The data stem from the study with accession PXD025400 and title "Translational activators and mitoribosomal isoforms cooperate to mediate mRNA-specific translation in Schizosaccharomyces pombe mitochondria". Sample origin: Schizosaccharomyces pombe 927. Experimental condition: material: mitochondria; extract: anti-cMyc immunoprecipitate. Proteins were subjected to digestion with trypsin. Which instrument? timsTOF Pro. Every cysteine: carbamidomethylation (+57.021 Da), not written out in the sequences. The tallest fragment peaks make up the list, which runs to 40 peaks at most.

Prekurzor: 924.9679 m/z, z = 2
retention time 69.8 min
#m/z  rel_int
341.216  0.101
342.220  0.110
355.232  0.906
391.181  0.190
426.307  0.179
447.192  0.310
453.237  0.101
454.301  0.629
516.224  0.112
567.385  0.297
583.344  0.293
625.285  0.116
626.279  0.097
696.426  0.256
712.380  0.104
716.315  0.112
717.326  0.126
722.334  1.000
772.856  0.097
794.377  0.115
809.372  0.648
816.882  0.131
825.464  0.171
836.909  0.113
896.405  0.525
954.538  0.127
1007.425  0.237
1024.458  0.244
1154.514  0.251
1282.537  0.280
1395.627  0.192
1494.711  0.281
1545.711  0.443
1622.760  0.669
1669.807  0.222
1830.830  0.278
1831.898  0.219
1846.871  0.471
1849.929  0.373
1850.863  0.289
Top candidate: IIQVLEEQSSPSFDEK
Posterior probability: 0.99
Molecular formula: C81H129N19O30
Explained intensity: 61%
Cleavages seen: 11 of 15
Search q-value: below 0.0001
Protein match: Meiotically up-regulated gene 157 protein (mug157, Q10449)
Measured neutral mass: 1847.921 Da
Fragment assignments:
  341.216 IQV internal
  355.232 b3
  391.181 y3
  426.307 a4
  454.301 b4
  567.385 b5
  625.285 y5
  696.426 b6
  722.334 y6
  809.372 y7
  825.464 b7
  896.405 y8
  1007.425 y9-NH3
  1024.458 y9
  1282.537 y11
  1395.627 y12
  1494.711 y13
  1622.760 y14